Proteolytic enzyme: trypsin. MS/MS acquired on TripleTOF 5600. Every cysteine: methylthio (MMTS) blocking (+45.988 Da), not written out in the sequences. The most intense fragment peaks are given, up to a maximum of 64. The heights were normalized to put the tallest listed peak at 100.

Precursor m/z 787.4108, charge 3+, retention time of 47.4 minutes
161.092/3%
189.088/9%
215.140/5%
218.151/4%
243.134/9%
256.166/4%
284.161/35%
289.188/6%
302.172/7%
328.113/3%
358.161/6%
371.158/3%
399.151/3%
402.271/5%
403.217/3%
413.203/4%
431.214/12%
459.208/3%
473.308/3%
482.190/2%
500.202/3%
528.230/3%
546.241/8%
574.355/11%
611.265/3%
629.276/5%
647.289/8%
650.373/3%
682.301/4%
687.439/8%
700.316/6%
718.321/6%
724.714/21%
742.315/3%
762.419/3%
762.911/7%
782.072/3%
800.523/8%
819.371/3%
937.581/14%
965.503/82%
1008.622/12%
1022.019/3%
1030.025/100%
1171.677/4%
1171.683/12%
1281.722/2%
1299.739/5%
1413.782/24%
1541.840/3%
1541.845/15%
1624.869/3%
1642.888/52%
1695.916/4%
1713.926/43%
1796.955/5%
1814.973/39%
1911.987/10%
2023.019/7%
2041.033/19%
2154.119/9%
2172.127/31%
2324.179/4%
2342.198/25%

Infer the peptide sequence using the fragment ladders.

The precursor at m/z 787.4108, charge 3+, has a neutral mass of 2359.211 Da.

For the y series, read from the C-terminus and start from water plus a proton (19.018):
y2 218.151: +199.133 = a mass that would fit A + K
y3 289.188: +71.037 = A
y4 402.271: +113.083 = L/I
y5 473.308: +71.037 = A
y6 574.355: +101.047 = T
y7 687.439: +113.084 = L/I
y8 800.523: +113.084 = L/I
y9 937.581: +137.058 = H
y10 1008.622: +71.041 = A
y11 1171.683: +163.061 = Y
y12 1299.739: +128.056 = Q
y13 1413.782: +114.043 = N
y14 1541.845: +128.063 = Q
y15 1642.888: +101.043 = T
y16 1713.926: +71.038 = A
y17 1814.973: +101.047 = T
y ion 2172.127: +357.154 = residues left unassigned
End of the y ladder to MH+: 188.09 = a mass that would fit S + T

b series, read from the N-terminus, starting from a proton (1.007):
b2 189.088: +188.081 = a mass that would fit G + M, or S + T
b3 302.172: +113.084 = L/I
b4 431.214: +129.042 = E
b5 546.241: +115.027 = D
b6 647.289: +101.048 = T
b7 718.321: +71.032 = A
b8 819.371: +101.050 = T

Together the steps give [gap 188.081]LEDTATQNQYAHLLTALA[gap 199.133], with each open stretch written as its mass. Read L as L or I.

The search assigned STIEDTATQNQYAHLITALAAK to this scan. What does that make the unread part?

188.081: ST, 188.080 by calculation
199.133: AK, 199.132 by calculation
Whole peptide: calculated 2359.202 Da, measured 2359.211.

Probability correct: 99%
Fragment assignments:
  1030.03 y(19)^2
  965.50 y(18)^2
  1642.89 y(15)
  1713.93 y(16)
  1814.97 y(17)
  284.16 b(3)-H2O
  2172.13 y(20)
  1413.78 y(13)
  724.71 y(20)^3
  2041.03 y(19)-H2O
  1541.85 y(14)
  937.58 y(9)
  431.21 b(4)
  1008.62 y(10)
  1171.68 y(11)
  574.36 y(6)
  1911.99 y(18)-H2O
  243.13 internal IE
  2154.12 y(20)-H2O
  189.09 b(2)
  687.44 y(7)
  546.24 b(5)
  800.52 y(8)
  647.29 b(6)
  302.17 b(3)
  762.91 y(14)-NH3^2
  700.32 b(7)-H2O
  289.19 y(3)
  358.16 internal IED
  718.32 b(7)
  215.14 internal TI
  402.27 y(4)
  629.28 b(6)-H2O
  1299.74 y(12)
  1796.96 y(17)-H2O
  1695.92 y(16)-H2O
  218.15 y(2)
  413.20 b(4)-H2O
  256.17 internal ALA
  161.09 a(2)
  403.22 a(4)
  473.31 y(5)
  762.42 y(14)-H2O^2
  459.21 internal TIED
  1624.87 y(15)-H2O
  819.37 b(8)
  528.23 b(5)-H2O
  650.37 y(12)^2
  1281.72 y(12)-H2O